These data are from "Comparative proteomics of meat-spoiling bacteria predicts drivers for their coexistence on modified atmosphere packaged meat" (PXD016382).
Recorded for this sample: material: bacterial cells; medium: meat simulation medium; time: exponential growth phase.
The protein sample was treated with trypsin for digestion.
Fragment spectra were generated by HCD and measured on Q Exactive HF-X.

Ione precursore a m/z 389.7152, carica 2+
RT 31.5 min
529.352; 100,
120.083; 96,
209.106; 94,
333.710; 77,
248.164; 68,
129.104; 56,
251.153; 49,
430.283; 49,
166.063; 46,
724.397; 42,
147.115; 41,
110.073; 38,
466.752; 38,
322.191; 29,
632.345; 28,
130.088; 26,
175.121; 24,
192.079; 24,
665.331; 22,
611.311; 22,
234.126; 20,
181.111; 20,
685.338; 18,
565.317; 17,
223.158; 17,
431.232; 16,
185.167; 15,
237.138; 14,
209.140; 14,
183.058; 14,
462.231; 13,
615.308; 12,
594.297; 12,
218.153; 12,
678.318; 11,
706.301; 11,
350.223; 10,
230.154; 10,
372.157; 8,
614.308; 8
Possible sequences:
- IADNAFK: 0.55
- IAGM(ox)KDK: 0.40
Fragment annotation under the best match:
120.083: imm(F)
130.088: y1-NH3
147.115: y1
462.231: y4-NH3
594.297: y5
665.331: y6